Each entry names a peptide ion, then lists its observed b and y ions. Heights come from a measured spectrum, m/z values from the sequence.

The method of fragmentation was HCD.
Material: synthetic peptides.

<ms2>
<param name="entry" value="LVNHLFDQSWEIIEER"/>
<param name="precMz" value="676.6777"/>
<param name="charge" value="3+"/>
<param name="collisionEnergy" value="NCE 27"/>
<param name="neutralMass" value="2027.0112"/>
<m_z>175.119 213.160 273.648 304.162 330.190 420.224 433.204 464.262 484.253 487.751 527.769 531.267 546.288 577.346 620.809 659.372 685.330 724.414 741.872 788.415 839.441 908.437 967.500 974.494 1054.532 1061.526 1240.611 1369.654 1482.738</m_z>
<i>110 40 40 260 40 40 400 60 60 70 90 20 839 110 70 889 100 140 10 999 180 20 220 240 380 120 110 120 10</i>
<assignment>"y1" "b2" "y4^2+" "y2" "y5^2+" "b7^2+" "y3" "b4" "b8^2+" "y7^2+" "b9^2+" "y8^2+" "y4" "b5" "b10^2+" "y5" "b11^2+" "b6" "b12^2+" "y6" "b7" "y14^2+" "b8" "y7" "b9" "y8" "b10" "b11" "b12"</assignment>
</ms2>

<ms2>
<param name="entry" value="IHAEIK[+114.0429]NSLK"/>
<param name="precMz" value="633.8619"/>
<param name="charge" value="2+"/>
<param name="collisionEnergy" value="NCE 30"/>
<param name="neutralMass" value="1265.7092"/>
<m_z>147.113 251.150 322.187 451.230 461.272 564.314 577.320 703.410 806.452 816.494 945.536 1016.573</m_z>
<i>200 509 90 60 50 80 999 110 60 120 260 909</i>
<assignment>"y1" "b2" "b3" "b4" "y4" "b5" "y9^2+" "y5" "b6" "y6" "y7" "y8"</assignment>
</ms2>

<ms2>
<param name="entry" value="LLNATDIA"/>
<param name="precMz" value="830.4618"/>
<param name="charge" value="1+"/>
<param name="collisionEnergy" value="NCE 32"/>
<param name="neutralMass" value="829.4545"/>
<m_z>203.139 227.175 341.218 412.255 419.214 513.303 628.330 741.414</m_z>
<i>80 579 999 460 30 110 559 110</i>
<assignment>"y2" "b2" "b3" "b4" "y4" "b5" "b6" "b7"</assignment>
</ms2>

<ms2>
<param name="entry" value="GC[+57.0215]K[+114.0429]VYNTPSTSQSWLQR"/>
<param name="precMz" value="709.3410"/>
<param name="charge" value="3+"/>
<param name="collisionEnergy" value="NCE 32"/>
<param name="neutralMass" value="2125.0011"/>
<m_z>175.119 218.059 303.178 416.262 460.197 559.266 561.256 595.302 602.341 645.826 689.373 722.329 817.432 836.372 904.464 937.420 1005.511 1092.543 1189.596</m_z>
<i>280 130 240 380 420 330 100 450 380 120 999 230 490 170 689 140 589 519 869</i>
<assignment>"y1" "b2" "y2" "y3" "b3" "b4" "b9^2+" "y10^2+" "y4" "y11^2+" "y5" "b5" "y6" "b6" "y7" "b7" "y8" "y9" "y10"</assignment>
</ms2>

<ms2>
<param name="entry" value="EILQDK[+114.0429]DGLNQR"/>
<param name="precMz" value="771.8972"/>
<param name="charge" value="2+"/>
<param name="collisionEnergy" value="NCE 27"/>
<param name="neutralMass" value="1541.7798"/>
<m_z>175.119 243.134 303.178 356.218 417.220 530.263 587.326 594.292 599.304 650.834 702.353 841.441 944.491 956.468 1059.518 1187.576 1300.660</m_z>
<i>110 340 150 100 240 40 370 260 120 999 450 70 360 70 699 450 270</i>
<assignment>"y1" "b2" "y2" "b3" "y3" "y8^2+" "y5" "y9^2+" "b5" "y10^2+" "y6" "b6" "y7" "b7" "y8" "y9" "y10"</assignment>
</ms2>

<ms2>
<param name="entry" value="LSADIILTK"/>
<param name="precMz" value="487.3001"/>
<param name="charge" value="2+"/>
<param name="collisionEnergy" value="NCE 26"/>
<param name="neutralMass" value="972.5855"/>
<m_z>147.113 201.123 248.160 361.245 387.187 387.242 430.758 474.329 500.271 587.413 613.356 702.440 773.477 860.509</m_z>
<i>30 410 80 120 70 20 30 110 60 130 40 270 989 999</i>
<assignment>"y1" "b2" "y2" "y3" "b4" "y7^2+" "y8^2+" "y4" "b5" "y5" "b6" "y6" "y7" "y8"</assignment>
</ms2>

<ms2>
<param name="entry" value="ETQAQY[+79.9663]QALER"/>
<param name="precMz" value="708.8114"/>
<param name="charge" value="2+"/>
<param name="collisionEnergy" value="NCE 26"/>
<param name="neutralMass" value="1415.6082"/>
<m_z>175.119 231.098 304.162 359.156 417.246 430.193 488.283 494.218 529.737 558.252 593.766 616.341 644.290 801.281 859.371 929.340 987.430 1000.377 1058.467 1113.461 1186.525</m_z>
<i>190 30 360 140 290 110 360 200 400 30 320 420 110 30 879 20 549 30 999 20 30</i>
<assignment>"y1" "b2" "y2" "b3" "y3" "b4" "y4" "y7^2+" "y8^2+" "b5" "y9^2+" "y5" "y10^2+" "b6" "y6" "b7" "y7" "b8" "y8" "b9" "y9"</assignment>
</ms2>

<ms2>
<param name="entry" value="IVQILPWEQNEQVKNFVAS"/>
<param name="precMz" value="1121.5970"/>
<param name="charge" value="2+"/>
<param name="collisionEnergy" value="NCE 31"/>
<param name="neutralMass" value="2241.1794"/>
<m_z>213.160 341.218 454.302 567.386 665.362 764.430 838.407 892.489 1135.574 1263.633 1392.675 1675.807 1788.891</m_z>
<i>90 999 470 80 60 20 10 10 10 10 10 130 10</i>
<assignment>"b2" "b3" "b4" "b5" "y6" "y7" "y14^2+" "y8" "y10" "y11" "y12" "y14" "y15"</assignment>
</ms2>

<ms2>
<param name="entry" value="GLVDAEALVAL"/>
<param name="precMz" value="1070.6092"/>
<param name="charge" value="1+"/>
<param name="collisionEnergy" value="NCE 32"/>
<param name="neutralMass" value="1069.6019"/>
<m_z>171.113 270.181 385.208 456.245 585.288 656.325 769.409 868.477</m_z>
<i>120 210 330 260 230 999 450 80</i>
<assignment>"b2" "b3" "b4" "b5" "b6" "b7" "b8" "b9"</assignment>
</ms2>

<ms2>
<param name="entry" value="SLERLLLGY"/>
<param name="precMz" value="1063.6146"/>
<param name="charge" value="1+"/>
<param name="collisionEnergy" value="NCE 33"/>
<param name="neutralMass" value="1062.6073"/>
<m_z>330.166 486.267 599.351 712.435 734.456 825.519 882.541</m_z>
<i>207 999 396 241 758 637 379</i>
<assignment>"b3" "b4" "b5" "b6" "y6" "b7" "b8"</assignment>
</ms2>

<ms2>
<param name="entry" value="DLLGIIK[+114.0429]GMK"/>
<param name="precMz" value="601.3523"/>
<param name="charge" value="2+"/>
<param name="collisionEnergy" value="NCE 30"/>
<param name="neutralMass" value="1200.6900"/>
<m_z>147.113 229.118 278.153 335.175 342.202 399.224 402.244 430.755 487.297 512.308 543.839 577.313 625.392 690.397 803.481 860.502 867.530 973.586</m_z>
<i>60 539 20 140 100 210 20 20 300 70 10 190 20 410 150 999 20 330</i>
<assignment>"y1" "b2" "y2" "y3" "b3" "b4" "y6^2+" "y7^2+" "y8^2+" "b5" "y9^2+" "y4" "b6" "y5" "y6" "y7" "b7" "y8"</assignment>
</ms2>